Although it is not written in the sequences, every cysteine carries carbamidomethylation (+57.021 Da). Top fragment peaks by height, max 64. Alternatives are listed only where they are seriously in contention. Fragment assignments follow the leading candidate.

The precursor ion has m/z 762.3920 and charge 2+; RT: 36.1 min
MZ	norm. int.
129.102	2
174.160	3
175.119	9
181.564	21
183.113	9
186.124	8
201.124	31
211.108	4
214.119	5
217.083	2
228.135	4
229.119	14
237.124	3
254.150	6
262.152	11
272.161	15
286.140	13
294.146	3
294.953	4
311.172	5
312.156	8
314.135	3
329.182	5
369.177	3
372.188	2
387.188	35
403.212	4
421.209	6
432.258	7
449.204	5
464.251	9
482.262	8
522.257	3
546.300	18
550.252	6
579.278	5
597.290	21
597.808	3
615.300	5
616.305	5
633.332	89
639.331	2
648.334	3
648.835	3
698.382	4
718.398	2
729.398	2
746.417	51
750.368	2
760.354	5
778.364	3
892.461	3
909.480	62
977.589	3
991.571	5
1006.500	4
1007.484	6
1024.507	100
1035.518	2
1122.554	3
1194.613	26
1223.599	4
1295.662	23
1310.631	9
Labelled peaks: {"175.119": "y1 +R", "262.152": "y2 +S", "432.258": "y3 +K(+42.01)", "546.300": "y4 +N", "633.332": "y5 +S", "746.417": "y6 +I", "909.480": "y7 +Y", "1024.507": "y8 +D", "1194.613": "y9 +K(+42.01)", "597.808": "y9(2+)", "1295.662": "y10 +T", "648.334": "y10(2+)", "229.119": "b2 +EV", "615.300": "b5 +TK(+42.01)D", "778.364": "b6 +Y", "616.305": "y5-NH3", "892.461": "y7-NH3", "1006.500": "y8-H2O", "1007.484": "y8-NH3", "639.331": "y10-H2O(2+)", "211.108": "b2-H2O", "312.156": "b3-H2O", "482.262": "b4-H2O", "597.290": "b5-H2O", "760.354": "b6-H2O", "201.124": "a2", "750.368": "a6", "254.150": "int TK(+42.01)-H2O", "272.161": "int TK(+42.01)", "286.140": "int K(+42.01)D", "369.177": "int TK(+42.01)D-H2O", "372.188": "int SNK(+42.01)", "387.188": "int TK(+42.01)D", "449.204": "int K(+42.01)DY", "550.252": "int TK(+42.01)DY", "648.835": "y10(2+) M+1"}
Assignment: EVTK(+42.01)DYISNK(+42.01)SR
Match probability: 90%
Modifications: acetylation on K4 and acetylation on K10
Molecular formula: C65H106N18O24
Precursor error: +4.4 ppm
Share of listed intensity explained: 82%
Backbone bonds with an ion: 10 of 11
Measured neutral mass: 1522.769 Da
Order not fixed by the main ion series: E1-V2

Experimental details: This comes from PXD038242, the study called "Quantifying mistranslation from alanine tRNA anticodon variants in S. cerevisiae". Taxonomy: Saccharomyces cerevisiae. Recorded for this sample: material: cells; medium: medium lacking leucine and uracil. Protease for the digest: trypsin. Instrument and fragmentation method: Orbitrap Eclipse, HCD.